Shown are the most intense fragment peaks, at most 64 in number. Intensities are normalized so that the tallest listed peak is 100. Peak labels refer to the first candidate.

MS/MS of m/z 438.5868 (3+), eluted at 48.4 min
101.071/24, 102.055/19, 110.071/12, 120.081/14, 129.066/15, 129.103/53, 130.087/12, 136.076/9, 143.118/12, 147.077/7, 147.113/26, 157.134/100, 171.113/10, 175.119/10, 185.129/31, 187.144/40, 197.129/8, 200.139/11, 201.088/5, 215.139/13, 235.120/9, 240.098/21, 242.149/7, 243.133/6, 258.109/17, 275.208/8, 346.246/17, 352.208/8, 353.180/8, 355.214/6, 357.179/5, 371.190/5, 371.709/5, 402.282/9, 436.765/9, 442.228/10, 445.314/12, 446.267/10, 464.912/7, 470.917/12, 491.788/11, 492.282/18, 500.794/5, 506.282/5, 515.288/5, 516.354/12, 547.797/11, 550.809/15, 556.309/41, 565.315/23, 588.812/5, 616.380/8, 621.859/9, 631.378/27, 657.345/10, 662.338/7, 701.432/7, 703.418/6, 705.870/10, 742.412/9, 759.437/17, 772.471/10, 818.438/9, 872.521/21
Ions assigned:
y(1) +K	147.113
y(2) +K	275.208
y(3) +A	346.246
y(4) +V	445.314
y(5) +A	516.354
y(6) +D	631.378
y(7) +Q	759.437
y(8) +L	872.521
y(8)++	436.765
y(9)++ +Q	500.794
y(10)++ +E	565.315
y(11)++ +L	621.859
b(2) +AL	185.129
b(4) +EQ	442.228
y(1)-H2O	129.103
y(1)-NH3	130.087
y(7)-NH3	742.412
y(7)-NH3++	371.709
y(9)-H2O++	491.788
y(9)-NH3++	492.282
y(10)-H2O++	556.309
a(2)	157.134
internal-AK	200.139
internal-LE-CO	215.139
internal-EQ-H2O	240.098
internal-LE	243.133
internal-EQ	258.109
internal-LQD	357.179
Imm-Q	101.071
Imm-E	102.055
ID: ALEQLQDAVAKK (0.99)
Modifications: none
Formula: C57H100N16O19
Mass error: +2.7 ppm
Explained intensity: 64%
Backbone bonds with an ion: 11 of 11
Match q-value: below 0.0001
Probably co-isolated: IGAVPHGLSTDSDVVKR (4+), giving b(2) 171.113, y(1) 175.119, b(3) 242.149, y(3) 402.282, y(5) 616.380, y(7) 818.438

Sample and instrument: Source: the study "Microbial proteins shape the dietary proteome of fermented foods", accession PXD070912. Sample conditions: material: tempeh; extract: SDS lysate, S-Trap tryptic peptides. Digestion was done with trypsin. Fragmentation: HCD; instrument: Orbitrap Exploris 480.